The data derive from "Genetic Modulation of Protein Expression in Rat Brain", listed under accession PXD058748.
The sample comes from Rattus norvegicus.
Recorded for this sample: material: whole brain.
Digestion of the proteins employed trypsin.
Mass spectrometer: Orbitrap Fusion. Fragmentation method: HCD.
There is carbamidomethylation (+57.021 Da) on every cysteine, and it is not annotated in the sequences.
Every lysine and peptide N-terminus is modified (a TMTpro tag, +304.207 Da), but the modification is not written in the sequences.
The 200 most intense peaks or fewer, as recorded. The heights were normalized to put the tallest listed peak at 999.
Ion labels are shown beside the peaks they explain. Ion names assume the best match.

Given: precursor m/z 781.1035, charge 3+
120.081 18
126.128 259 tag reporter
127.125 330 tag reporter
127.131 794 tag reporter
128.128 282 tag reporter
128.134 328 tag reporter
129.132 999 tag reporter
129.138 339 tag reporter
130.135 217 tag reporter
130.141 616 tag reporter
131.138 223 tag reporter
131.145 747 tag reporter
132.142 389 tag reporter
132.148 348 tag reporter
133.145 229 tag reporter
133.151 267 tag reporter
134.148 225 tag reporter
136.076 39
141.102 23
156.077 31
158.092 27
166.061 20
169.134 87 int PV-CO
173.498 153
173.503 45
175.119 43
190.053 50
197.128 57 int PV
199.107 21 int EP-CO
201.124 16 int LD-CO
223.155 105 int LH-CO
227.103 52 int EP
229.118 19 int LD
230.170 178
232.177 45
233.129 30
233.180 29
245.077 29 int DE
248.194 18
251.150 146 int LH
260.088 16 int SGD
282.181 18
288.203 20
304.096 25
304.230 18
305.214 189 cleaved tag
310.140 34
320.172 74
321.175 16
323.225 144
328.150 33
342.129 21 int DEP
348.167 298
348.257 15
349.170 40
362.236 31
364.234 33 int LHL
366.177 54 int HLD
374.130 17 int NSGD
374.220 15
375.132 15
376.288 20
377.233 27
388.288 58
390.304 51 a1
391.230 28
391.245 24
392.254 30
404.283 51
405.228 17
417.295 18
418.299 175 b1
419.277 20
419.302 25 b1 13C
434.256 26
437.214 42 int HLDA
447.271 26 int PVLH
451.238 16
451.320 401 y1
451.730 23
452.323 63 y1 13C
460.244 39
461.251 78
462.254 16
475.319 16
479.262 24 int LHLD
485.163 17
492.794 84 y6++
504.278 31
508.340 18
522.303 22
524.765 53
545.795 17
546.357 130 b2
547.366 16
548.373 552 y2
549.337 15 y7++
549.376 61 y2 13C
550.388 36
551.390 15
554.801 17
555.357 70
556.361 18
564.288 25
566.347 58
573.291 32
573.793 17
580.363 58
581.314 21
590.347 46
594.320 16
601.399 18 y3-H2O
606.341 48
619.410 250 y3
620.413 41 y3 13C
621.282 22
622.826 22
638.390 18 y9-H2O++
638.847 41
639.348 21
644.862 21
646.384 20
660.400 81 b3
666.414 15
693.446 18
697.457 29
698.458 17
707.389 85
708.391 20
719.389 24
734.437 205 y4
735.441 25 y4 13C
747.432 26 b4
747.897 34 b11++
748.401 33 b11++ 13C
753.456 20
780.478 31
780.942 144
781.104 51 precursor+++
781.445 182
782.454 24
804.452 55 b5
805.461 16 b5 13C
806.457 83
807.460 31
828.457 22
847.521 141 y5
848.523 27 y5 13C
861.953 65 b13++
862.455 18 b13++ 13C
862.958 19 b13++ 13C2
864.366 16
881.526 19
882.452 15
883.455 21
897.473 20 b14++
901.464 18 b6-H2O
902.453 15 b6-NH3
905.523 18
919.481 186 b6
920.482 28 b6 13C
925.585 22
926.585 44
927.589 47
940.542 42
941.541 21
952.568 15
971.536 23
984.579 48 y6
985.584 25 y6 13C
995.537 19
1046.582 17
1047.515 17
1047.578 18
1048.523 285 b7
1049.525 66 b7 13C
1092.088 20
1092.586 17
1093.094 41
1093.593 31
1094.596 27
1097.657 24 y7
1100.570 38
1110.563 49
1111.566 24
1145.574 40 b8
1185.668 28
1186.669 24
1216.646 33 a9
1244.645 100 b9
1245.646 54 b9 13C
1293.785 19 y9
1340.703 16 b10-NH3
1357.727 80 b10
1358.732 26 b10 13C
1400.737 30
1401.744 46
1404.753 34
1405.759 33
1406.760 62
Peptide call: LQNSGDEPVLHLDAPK
How sure: 0.99
Could also be: none in contention
PTMs: only the fixed ones
Monoisotopic mass: 2340.2935 Da
Error: -2.0 ppm
Cleavages seen: 15 of 15
Organism: Rattus norvegicus
Residues whose order the peaks leave open: none